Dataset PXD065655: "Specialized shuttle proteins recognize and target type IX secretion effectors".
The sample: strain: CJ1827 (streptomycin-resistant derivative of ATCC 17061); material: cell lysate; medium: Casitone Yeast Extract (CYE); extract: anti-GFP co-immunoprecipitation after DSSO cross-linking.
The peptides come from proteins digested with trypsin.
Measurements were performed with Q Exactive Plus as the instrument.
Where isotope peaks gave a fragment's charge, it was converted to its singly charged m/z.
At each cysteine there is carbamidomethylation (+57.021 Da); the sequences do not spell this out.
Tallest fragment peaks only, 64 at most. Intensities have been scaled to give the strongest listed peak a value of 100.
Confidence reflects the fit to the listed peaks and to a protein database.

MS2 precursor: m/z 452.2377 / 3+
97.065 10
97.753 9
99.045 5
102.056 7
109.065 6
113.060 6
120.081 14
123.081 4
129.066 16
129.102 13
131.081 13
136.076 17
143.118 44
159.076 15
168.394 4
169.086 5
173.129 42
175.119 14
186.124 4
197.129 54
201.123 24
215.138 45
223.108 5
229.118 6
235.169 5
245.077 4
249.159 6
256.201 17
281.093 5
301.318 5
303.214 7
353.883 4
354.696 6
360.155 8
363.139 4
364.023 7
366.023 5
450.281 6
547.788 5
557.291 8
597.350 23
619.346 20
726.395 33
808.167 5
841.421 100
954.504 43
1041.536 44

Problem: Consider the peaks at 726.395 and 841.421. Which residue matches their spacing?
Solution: Gap: 115.026 | Match: aspartate (D) | Residue mass: 115.027

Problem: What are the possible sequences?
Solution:
1) EIASLDEFFKR [almost certain]

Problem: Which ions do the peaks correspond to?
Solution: 102.056: a1 | 120.081: imm F | 131.081: internal AS-28 | 159.076: internal AS | 173.129: internal SL-28 | 175.119: y1 | 201.123: internal SL | 215.138: a2 | 229.118: internal LD | 245.077: internal DE | 303.214: y2 | 354.696: y5-18(2+) | 450.281: y3 | 547.788: y9-18(2+) | 597.350: y4 | 726.395: y5 | 841.421: y6 | 954.504: y7 | 1041.536: y8